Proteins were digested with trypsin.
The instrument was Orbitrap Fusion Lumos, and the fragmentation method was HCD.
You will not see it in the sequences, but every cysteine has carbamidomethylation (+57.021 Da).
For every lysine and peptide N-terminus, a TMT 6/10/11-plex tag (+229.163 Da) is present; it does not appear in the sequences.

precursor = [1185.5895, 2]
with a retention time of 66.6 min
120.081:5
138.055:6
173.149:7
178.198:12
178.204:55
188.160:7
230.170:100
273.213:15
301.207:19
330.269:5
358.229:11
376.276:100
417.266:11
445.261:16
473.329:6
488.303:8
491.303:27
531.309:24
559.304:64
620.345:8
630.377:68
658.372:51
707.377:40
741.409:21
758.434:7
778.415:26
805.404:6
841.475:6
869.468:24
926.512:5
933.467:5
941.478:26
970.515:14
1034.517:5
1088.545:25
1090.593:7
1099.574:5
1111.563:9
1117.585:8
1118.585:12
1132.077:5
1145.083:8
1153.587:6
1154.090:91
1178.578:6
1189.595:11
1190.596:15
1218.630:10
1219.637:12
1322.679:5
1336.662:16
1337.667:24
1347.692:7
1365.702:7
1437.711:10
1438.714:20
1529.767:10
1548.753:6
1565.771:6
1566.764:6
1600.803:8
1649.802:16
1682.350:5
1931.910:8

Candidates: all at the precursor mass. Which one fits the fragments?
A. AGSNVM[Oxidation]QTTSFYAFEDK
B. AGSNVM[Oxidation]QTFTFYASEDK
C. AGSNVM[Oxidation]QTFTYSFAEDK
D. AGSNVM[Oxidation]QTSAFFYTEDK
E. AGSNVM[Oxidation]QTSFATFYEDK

It's B: AGSNVM[Oxidation]QTFTFYASEDK. Count the b and y ions that match: 14 for A, 19 for B, 16 for C, 16 for D and 14 for E.

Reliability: confident, 99%
Ion assignments: y1 376.276, y2 491.303, y3 620.345, y4 707.377, y5 778.415, y6 941.478, y7 1088.545, y8 1189.595, y9 1336.662, y10 1437.711, y11 1565.771, b1 301.207, b2 358.229, b3 445.261, b4 559.304, b5 658.372, b6 805.404, b7 933.467, b8 1034.517, y11-NH3 1548.753, b6-CH4SO 741.409, b7-CH4SO 869.468, b8-CH4SO 970.515, b9-CH4SO 1117.585, b10-CH4SO 1218.630, b11-CH4SO 1365.702, a1 273.213, a3 417.266, a4 531.309, a5 630.377, prec-CH4SO^2 1153.587, immonium F 120.081, intact tag 230.170, y8 isotope 1190.596, b10-CH4SO isotope 1219.637, y9 isotope 1337.667, y11 isotope 1566.764